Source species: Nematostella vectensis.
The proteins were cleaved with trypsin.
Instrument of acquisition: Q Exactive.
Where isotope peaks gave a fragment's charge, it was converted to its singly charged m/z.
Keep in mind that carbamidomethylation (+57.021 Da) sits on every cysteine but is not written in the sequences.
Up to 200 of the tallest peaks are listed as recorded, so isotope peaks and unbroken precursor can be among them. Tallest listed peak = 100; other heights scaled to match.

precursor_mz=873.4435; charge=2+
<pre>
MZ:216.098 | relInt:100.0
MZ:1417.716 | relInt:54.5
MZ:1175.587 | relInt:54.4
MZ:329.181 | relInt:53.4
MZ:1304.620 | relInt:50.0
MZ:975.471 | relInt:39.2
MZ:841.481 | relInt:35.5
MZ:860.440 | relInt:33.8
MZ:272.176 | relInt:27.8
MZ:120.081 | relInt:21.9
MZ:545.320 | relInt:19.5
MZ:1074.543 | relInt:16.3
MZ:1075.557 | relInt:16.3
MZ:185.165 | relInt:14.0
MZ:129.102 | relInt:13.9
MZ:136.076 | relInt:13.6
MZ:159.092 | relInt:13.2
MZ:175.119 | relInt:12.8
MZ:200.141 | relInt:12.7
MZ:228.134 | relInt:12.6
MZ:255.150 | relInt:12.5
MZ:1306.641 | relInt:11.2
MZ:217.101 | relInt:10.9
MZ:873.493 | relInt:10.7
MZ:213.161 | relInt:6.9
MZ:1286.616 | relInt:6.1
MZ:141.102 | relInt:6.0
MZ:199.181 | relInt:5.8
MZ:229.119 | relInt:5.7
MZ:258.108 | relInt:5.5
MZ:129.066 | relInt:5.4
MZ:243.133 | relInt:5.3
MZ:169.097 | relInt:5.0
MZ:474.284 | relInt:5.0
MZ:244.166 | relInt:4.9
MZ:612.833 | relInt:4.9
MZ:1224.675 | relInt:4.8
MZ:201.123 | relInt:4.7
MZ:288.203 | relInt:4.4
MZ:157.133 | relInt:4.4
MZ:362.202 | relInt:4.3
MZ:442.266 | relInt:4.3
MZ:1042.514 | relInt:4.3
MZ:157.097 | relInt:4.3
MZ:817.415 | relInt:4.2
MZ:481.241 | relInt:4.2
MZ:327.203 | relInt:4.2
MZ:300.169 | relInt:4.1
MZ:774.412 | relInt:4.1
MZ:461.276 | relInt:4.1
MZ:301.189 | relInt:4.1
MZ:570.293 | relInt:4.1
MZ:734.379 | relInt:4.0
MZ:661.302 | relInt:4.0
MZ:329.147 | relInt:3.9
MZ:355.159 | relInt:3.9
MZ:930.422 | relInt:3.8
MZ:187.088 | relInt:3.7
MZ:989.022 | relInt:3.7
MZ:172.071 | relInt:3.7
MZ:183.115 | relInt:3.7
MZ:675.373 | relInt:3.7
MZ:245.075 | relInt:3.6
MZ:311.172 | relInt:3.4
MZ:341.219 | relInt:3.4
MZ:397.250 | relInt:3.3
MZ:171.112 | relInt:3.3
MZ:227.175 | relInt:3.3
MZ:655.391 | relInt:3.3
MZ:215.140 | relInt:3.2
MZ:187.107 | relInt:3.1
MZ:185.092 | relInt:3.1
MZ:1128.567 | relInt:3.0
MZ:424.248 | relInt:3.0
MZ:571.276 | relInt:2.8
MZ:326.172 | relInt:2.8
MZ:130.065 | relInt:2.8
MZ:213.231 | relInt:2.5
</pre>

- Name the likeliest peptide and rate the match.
  TNILETVDWEAWLR
Estimated probability: 99%
Other contenders: none in contention

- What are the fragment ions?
  216.098 b2
1417.716 y11
1175.587 y9
329.181 b3
1304.620 y10
975.471 y7
860.440 y6
272.176 internal WL-CO
545.320 y4
1074.543 y8
159.092 imm. W
175.119 y1
200.141 internal NI-CO
228.134 internal NI
217.101 b2+i
1286.616 y10-H2O
199.181 internal IL-CO
243.133 internal LE
474.284 y3
201.123 internal TV
288.203 y2
442.266 b4
300.169 internal WL
301.189 a3
183.115 internal TV-H2O
311.172 b3-H2O
341.219 internal NIL
227.175 internal IL
215.140 internal LE-CO

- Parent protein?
  Leukotriene A(4) hydrolase (NEMVEDRAFT_v1g247046, A7SS27), residues 435 to 448 (other genes whose proteins hold it: 1).

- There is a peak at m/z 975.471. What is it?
  The signal at m/z 975.471 is annotated y7: the last 7 residues (DWEAWLR), charge 1+.

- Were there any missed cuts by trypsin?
  Missed sites: 0.

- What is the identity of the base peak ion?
  That peak, m/z 216.098, is b2: the first 2 residues (TN), charge 1+.